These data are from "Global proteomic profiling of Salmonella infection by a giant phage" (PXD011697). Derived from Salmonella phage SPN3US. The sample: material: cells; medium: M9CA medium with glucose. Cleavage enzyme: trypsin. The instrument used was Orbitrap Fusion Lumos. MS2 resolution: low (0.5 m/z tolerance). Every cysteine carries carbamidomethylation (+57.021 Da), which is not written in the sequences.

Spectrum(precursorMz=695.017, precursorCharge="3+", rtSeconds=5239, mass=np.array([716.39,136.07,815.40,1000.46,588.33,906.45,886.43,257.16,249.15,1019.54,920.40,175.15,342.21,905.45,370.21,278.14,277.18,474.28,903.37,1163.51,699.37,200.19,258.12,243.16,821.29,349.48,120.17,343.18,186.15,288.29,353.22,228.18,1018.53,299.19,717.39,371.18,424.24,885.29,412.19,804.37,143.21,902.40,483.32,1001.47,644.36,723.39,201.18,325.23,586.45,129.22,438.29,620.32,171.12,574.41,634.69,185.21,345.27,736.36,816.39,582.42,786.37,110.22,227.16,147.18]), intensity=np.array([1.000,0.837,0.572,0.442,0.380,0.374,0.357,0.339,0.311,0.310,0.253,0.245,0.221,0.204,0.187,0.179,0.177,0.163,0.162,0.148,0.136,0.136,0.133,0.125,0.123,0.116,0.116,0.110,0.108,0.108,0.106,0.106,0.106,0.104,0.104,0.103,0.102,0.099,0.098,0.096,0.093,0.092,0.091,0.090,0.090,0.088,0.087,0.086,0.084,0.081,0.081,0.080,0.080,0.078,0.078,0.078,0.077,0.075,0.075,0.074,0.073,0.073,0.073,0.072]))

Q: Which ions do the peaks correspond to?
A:
immonium Y	136.07
y1	175.15
a2	249.15
b2	277.18
y2	288.29
y3	474.28
y9++	582.42
y4	588.33
b5	620.32
b11++	634.69
y5	716.39
y5 isotope	717.39
y12-H2O++	723.39
b7-NH3	804.37
y6	815.40
y6 isotope	816.39
b7	821.29
y7	886.43
b8-H2O	902.40
b8	920.40
y8	1000.46
y8 isotope	1001.47
y9	1163.51

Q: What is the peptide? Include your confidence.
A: LYTNQSNVYNAVQNWLR
Probability: 0.99
Next best: none